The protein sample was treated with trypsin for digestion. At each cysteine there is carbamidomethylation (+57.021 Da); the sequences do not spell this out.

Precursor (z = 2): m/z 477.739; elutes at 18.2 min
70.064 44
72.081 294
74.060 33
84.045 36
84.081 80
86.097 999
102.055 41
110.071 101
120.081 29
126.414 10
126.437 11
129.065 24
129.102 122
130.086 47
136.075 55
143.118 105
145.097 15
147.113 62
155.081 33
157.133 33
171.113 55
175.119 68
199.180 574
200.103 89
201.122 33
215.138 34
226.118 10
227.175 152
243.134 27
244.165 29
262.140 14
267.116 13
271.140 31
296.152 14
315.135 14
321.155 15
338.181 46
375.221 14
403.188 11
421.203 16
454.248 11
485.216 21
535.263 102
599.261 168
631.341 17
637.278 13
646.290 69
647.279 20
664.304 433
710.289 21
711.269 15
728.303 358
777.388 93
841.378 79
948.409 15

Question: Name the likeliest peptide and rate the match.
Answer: LLENM(ox)YR, 99%

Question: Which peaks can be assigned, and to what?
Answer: y1 +R at 175.119; y2 +Y at 338.181; y3 +M(ox) at 485.216; y4 +N at 599.261; y5 +E at 728.303; y6 +L at 841.378; b2 +LL at 227.175; y2-NH3 at 321.155; y4-CH4SO at 535.263; y5-CH4SO at 664.304; y5-H2O at 710.289; y5-NH3 at 711.269; y6-CH4SO at 777.388; a2 at 199.180; LE-CO internal at 215.138; LE internal at 243.134; immonium E-H2O at 84.045; immonium L/I at 86.097; immonium E at 102.055; immonium Y at 136.075

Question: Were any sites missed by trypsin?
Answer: None.

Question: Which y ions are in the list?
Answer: y1, y2, y3, y4, y5 and y6.

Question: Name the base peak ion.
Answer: m/z 86.097 is labelled immonium L/I, which refers to the immonium ion of leucine or isoleucine.

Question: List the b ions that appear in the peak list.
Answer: b2.